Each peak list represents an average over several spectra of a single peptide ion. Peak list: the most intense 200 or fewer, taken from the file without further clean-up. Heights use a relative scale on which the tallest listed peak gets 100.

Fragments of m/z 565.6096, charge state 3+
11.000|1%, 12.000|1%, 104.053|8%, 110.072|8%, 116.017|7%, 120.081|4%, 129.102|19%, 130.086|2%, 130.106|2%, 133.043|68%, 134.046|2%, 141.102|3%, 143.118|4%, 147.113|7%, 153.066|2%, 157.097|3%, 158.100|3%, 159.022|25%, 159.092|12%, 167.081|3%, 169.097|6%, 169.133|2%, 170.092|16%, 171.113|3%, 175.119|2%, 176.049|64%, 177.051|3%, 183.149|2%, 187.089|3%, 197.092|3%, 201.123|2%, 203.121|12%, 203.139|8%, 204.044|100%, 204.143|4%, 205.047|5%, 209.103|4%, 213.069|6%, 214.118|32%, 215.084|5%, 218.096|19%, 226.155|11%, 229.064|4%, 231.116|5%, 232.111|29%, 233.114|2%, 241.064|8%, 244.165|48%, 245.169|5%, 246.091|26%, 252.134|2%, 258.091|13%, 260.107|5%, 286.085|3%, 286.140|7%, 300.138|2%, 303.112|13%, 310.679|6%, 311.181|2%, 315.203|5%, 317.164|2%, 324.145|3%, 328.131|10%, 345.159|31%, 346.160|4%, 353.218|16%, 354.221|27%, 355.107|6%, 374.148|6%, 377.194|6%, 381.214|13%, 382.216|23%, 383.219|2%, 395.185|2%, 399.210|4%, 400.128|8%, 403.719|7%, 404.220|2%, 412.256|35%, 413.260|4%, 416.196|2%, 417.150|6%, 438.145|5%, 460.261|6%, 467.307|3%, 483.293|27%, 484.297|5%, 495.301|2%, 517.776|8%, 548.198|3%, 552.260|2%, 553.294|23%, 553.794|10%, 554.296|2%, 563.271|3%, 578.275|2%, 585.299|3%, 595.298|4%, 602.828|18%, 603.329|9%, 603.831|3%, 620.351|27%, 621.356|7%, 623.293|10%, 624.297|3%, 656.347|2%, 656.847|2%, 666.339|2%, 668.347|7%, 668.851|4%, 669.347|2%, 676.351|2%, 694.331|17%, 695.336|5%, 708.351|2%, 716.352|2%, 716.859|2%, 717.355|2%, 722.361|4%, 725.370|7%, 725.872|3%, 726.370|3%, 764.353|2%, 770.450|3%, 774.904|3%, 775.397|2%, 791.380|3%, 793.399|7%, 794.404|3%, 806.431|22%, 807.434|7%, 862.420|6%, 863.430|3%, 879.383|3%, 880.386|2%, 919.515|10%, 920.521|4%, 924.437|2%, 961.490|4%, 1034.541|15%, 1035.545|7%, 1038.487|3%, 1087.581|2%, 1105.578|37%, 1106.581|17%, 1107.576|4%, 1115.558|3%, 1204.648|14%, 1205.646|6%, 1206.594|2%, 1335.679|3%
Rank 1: (+43.01)-CVNMVADLWHAPAPK
Probability correct: 0.99
Modifications: carbamylation on the N-terminus; Calculated monoisotopic mass: 1693.8069 Da; Intensity explained: 45%; Bond coverage: 14 of 14; Order not shown by the fragments: none
Peak assignments: y2 at 244.165, y10 at 1105.578, y4 at 412.256, internal-VNM at 345.159, y5 at 483.293, y6 at 620.351, b2 at 246.091, y10^2 at 553.294, y7 at 806.431, a2 at 218.096, y1-18 at 129.102, y11^2 at 602.828, y10 M+1 at 1106.581, y9 at 1034.541, y11 at 1204.648, immonium W at 159.092, y2-18 at 226.155, y8 at 919.515, y10^2 M+1 at 553.794, y11^2 M+1 at 603.329, immonium M at 104.053, y9^2 at 517.776, immonium H at 110.072, internal-VAD at 286.140, y9 M+1 at 1035.545, y1 at 147.113, y7 M+1 at 807.434, y13^2 at 725.370, y7^2 at 403.719, y6 M+1 at 621.356, y12^2 at 668.347, y8^2 at 460.261, y11 M+1 at 1205.646, internal-HAPA at 377.194, y6^2 at 310.679, y3 at 315.203, y5 M+1 at 484.297, y2 M+1 at 245.169, y4 M+1 at 413.260, y12^2 M+1 at 668.851, y8 M+1 at 920.521, internal-VNM M+1 at 346.160, y10 M+2 at 1107.576, y14^2 at 774.904, y11^2 M+2 at 603.831, y12 at 1335.679, y13^2 M+1 at 725.872, y13^2 M+2 at 726.370, internal-WHA at 395.185, y7^2 M+1 at 404.220, internal-NMVA at 416.196, y13-17^2 at 716.859, y12^2 M+2 at 669.347, y10^2 M+2 at 554.296, internal-DLWH at 552.260, y1-17 at 130.086, y14^2 M+1 at 775.397, y6^2 M+1 at 311.181, y13-17^2 M+1 at 717.355, y1-18 M+1 at 130.106

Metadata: The sample comes from Escherichia coli. Method used for fragmentation: HCD.